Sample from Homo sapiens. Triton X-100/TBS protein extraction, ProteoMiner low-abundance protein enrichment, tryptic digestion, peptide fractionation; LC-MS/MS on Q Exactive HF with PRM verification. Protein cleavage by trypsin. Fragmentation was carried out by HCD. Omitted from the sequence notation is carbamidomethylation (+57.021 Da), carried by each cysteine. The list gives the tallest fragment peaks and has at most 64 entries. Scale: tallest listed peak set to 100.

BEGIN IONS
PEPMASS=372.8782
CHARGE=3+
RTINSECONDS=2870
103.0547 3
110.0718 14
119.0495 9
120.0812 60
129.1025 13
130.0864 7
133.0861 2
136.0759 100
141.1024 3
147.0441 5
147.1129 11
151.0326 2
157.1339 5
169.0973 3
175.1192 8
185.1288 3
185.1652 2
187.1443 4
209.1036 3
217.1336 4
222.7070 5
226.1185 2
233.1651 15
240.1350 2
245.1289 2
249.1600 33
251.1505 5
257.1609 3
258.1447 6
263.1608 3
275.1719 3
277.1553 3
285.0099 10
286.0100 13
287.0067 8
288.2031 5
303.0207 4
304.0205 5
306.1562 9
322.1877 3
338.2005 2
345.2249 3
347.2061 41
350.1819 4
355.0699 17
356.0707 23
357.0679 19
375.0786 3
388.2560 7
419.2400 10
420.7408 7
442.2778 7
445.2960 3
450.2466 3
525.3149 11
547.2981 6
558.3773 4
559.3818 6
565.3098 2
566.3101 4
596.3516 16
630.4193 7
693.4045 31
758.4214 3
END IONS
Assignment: YIFPAHLQK
Conf.: 99%
Elemental formula: C55H81N13O12
Calculated monoisotopic mass: 1115.6128 Da
Intensity explained: 66%
Taxon: Homo sapiens
Precursor neutral mass: 1115.613 Da
Order taken from the database: Y1-I2
Labelled peaks: 136.0759: immonium Y, 120.0812: immonium F, 347.2061: y6²⁺, 249.1600: a2, 693.4045: y6, 596.3516: y5, 110.0718: immonium H, 129.1025: y1-H2O, 525.3149: y4, 147.1129: y1, 419.2400: internal PAHL, 306.1562: internal PAH, 388.2560: y3, 420.7408: y7²⁺, 130.0864: y1-NH3, 547.2981: internal PAHLQ, 258.1447: y2-NH3, 251.1505: internal HL, 217.1336: internal FP-CO, 141.1024: internal PA-CO, 322.1877: internal AHL, 277.1553: b2, 209.1036: internal AH, 275.1719: y2, 169.0973: internal PA, 450.2466: internal AHLQ, 257.1609: y2-H2O, 263.1608: y4²⁺, 245.1289: internal FP